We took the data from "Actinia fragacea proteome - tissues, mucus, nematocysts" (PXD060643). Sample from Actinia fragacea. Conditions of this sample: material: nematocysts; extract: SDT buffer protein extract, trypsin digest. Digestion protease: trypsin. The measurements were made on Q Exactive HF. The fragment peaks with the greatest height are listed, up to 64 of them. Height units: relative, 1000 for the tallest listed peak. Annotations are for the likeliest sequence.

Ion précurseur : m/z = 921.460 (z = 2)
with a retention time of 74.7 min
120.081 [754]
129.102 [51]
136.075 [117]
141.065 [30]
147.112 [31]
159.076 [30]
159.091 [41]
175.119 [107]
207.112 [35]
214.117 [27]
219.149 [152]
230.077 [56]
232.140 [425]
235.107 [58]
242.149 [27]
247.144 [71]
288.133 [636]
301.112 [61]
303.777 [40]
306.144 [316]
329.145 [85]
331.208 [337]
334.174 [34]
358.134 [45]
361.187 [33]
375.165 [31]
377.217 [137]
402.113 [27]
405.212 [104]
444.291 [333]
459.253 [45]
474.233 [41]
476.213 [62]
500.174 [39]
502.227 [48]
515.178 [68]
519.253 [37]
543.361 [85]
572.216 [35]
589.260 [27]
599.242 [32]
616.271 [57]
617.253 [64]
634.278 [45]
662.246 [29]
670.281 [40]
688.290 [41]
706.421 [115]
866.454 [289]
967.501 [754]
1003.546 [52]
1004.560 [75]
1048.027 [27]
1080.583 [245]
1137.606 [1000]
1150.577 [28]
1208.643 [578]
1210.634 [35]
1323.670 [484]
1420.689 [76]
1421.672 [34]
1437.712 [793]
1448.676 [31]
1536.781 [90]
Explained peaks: y1 = 175.119, y2 = 232.140, y3 = 331.208, y4 = 444.291, y5 = 543.361, y6 = 706.421, y7 = 866.454, y8 = 967.501, y9 = 1080.583, y10 = 1137.606, y11 = 1208.643, y12 = 1323.670, y13 = 1437.712, y14 = 1536.781, b2 = 159.076, b3 = 306.144, b4 = 405.212, b5 = 519.253, b6 = 634.278, y13-NH3 = 1420.689, b2-H2O = 141.065, b3-H2O = 288.133, b5-NH3 = 502.227, b6-H2O = 616.271, b6-NH3 = 617.253, b7-NH3 = 688.290, a4 = 377.217, int. SF-CO = 207.112, int. VN = 214.117, int. FV-CO = 219.149, int. ND = 230.077, int. SF = 235.107, int. AGL = 242.149, int. FV = 247.144, int. NDA = 301.112, int. VND = 329.145, int. SFV = 334.174, int. NDAG = 358.134, int. FVN = 361.187, int. FVND = 476.213, immonium F = 120.081, immonium Y = 136.075
ID: ASFVNDAGLTC[+57.0215]YVIVGR (high)
Modifications: carbamidomethylation on C11 | Calculated monoisotopic mass: 1840.9142 Da | Bonds covered: 15 of 16